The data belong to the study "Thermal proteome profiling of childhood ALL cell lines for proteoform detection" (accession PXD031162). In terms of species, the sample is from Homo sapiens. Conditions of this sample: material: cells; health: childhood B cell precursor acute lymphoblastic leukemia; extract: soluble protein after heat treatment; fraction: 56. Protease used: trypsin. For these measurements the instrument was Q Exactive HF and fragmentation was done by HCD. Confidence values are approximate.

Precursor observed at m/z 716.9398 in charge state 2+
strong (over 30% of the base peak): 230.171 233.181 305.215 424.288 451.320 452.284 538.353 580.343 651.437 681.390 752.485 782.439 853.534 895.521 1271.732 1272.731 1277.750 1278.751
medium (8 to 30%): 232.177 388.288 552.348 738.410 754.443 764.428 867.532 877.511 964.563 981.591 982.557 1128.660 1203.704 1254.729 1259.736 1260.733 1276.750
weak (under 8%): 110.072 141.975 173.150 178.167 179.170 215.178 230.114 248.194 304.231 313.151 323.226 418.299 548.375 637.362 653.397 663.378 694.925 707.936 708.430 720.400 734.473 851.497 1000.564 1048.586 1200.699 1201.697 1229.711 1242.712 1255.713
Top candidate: (+304.21)-FQTTISK(+304.21)
Certainty: confident
Lower-ranked matches: none
PTMs: a TMTpro tag on the N-terminus and a TMTpro tag on K7
Chemical formula: C53[13C]14H111N11[15N]4O18
Calculated monoisotopic mass: 1431.8583 Da
Precursor error: +4.7 ppm
Intensity explained: 54%
Residues the ladder does not order: none
Peaks accounted for: y2 (538.353), b1 (452.284), b4 (782.439), whole tag (305.215), y1 (451.320), b2 (580.343), b5 (895.521), y3 (651.437), a1 (424.288), b3 (681.390), y4 (752.485), y5 (853.534), b4-H2O (764.428), b6 (982.557), y6 (981.591), b5-H2O (877.511), y6-NH3 (964.563), a2 (552.348), a4 (754.443), a5 (867.532), precursor-NH3++ (708.430), a3 (653.397), b3-H2O (663.378), y4-H2O (734.473), precursor-H2O++ (707.936), QT internal (230.114)